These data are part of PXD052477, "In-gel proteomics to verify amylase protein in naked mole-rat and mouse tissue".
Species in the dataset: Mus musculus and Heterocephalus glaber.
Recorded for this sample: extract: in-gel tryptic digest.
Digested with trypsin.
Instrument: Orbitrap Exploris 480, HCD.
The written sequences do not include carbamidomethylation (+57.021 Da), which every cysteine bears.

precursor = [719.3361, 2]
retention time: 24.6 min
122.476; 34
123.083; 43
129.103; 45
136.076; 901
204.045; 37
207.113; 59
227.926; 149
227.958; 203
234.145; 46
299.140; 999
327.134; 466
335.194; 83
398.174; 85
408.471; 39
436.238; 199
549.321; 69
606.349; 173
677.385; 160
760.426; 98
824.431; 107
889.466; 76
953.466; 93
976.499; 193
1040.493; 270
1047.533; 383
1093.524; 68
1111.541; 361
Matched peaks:
129.10  y1-H2O
136.08  immonium Y
234.15  y2
299.14  a2
327.13  b2
335.19  y3
398.17  b3
436.24  y4
549.32  y5
606.35  y6
677.39  y7
760.43  y8-CH4SO
824.43  y8
889.47  y9-CH4SO
953.47  y9
976.50  y10-CH4SO
1040.49  y10
1047.53  y11-CH4SO
1093.52  y11-H2O
1111.54  y11
Peptide matches:
- YYASEM(ox)AGLTTSK	0.99
Chemical formula: C62H96N14O23S | Theoretical neutral mass: 1436.6493 Da | Precursor mass error: +5.8 ppm | Intensity explained: 90% | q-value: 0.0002